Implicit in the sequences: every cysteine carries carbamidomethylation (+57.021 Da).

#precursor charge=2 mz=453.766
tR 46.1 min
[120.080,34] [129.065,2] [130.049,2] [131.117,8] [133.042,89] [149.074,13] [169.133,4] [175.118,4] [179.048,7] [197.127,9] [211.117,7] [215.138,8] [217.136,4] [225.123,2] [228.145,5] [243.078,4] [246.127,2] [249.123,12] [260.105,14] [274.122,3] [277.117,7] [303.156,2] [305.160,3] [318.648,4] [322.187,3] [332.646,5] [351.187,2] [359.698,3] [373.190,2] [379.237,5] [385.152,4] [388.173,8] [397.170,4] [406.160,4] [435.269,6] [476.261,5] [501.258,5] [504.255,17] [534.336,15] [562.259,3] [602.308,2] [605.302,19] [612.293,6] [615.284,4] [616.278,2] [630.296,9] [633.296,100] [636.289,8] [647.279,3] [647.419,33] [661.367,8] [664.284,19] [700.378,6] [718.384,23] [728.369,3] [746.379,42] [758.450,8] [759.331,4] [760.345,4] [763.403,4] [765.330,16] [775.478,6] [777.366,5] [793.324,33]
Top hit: MQIVIFR
Assignment confidence: firm
Formula: C42H71N11O9S
Matched intensity: 19%
Bonds covered: 6 of 6
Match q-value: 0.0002
From protein: Nuclear Pore complex Protein (npp-3, Q21436)
Precursor neutral mass: 905.517 Da
Labelled peaks:
120.080 → imm. F
175.118 → y1
243.078 → b2-NH3
260.105 → b2
305.160 → y2-NH3
322.187 → y2
373.190 → b3
435.269 → y3
534.336 → y4
647.419 → y5
758.450 → y6-NH3
775.478 → y6

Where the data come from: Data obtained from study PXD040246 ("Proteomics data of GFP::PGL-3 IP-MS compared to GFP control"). Organism of origin: Caenorhabditis elegans. The sample: material: embryos; treatment: heat stress (26 °C); extract: GFP-Trap immunoprecipitation. Digestion: trypsin. MS/MS on Orbitrap Exploris 480, fragmentation by HCD.